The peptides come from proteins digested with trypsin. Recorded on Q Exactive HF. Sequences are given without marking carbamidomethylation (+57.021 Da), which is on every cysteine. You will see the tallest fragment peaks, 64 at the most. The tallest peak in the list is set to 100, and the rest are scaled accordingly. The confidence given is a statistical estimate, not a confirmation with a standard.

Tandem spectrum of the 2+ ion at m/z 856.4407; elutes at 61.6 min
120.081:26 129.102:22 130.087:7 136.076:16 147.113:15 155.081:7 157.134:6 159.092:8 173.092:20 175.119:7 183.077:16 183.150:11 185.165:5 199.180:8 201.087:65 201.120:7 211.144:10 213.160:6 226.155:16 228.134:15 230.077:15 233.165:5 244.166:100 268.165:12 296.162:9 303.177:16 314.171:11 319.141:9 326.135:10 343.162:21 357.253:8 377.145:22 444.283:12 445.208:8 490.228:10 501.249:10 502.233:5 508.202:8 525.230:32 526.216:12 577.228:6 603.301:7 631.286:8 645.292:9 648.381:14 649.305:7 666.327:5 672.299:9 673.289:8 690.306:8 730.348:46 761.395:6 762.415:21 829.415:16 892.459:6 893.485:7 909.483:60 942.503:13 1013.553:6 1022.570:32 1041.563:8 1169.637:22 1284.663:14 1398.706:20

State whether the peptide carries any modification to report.
No modification to report.

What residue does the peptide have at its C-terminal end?
K, lysine.

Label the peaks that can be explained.
y1	147.113
y2	244.166
y3	357.253
y4	444.283
y7	762.415
y8	909.483
y9	1022.570
y10	1169.637
y11	1284.663
y12	1398.706
b2	201.087
b3	314.171
b6	690.306
y1-H2O	129.102
y1-NH3	130.087
y2-H2O	226.155
y8-NH3	892.459
b2-H2O	183.077
b3-H2O	296.162
b5-H2O	525.230
b5-NH3	526.216
b6-H2O	672.299
b6-NH3	673.289
a2	173.092
internal-IP-CO	183.150
internal-IP	211.144
internal-IN	228.134
internal-ND	230.077
internal-FNG	319.141
internal-IND	343.162
internal-NDF	377.145
internal-INDF	490.228
Imm-F	120.081

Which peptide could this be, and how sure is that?
EAINDFIFNGFSIPK (firm)

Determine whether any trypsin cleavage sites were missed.
None.

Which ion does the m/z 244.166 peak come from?
The ion at m/z 244.166 is y2, corresponding to the last 2 residues (PK), charge 1+.